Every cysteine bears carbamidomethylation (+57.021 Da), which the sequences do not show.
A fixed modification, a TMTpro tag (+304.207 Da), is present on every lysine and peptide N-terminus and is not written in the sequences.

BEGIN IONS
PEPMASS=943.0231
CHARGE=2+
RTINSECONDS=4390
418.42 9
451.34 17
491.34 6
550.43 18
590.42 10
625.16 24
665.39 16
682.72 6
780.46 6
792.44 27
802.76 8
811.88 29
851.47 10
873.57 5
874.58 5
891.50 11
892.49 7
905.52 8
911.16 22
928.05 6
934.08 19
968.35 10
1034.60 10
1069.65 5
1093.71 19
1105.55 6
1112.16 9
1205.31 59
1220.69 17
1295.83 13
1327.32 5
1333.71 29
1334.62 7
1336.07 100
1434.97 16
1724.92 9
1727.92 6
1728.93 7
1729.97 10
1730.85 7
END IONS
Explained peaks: 451.34 [y1], 550.43 [y2], 665.39 [y3], 780.46 [y4], 851.47 [y5], 1093.71 [y7], 1295.83 [y9], 491.34 [b2], 590.42 [b3], 792.44 [b5], 905.52 [b6], 1034.60 [b7], 1105.55 [b8], 1220.69 [b9], 934.08 [precursor-H2O++]
Putative peptide: SVVSDLEADDVK (prob. 99%)
Modifications: only the fixed ones
Molecular formula: C69[13C]14H139N15[15N]4O29
Theoretical neutral mass: 1884.0337 Da
Intensity explained: 33%
Cleavages seen: 9 of 11
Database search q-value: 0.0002
Protein match: DNA topoisomerase 2-alpha (TOP2A, P11388)
Protein positions: 1374-1385
Organism: Homo sapiens
Observed mass: 1884.032 Da
Order not shown by the fragments: S1-V2, S4-D5

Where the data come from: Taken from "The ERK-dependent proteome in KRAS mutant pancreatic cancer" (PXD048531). In terms of species, the sample is from Homo sapiens. Sample details: material: cultured cells; health: pancreatic ductal adenocarcinoma (KRAS mutant); extract: total peptides (global proteome); multiplexed conditions: SCH772984 1 uM vs vehicle (DMSO), 1 h and 24 h; fraction: 8. Digestion protease: trypsin. Tandem mass spectra were obtained on Orbitrap Fusion Lumos by means of CID fragmentation. MS2 resolution: low (0.5 m/z tolerance).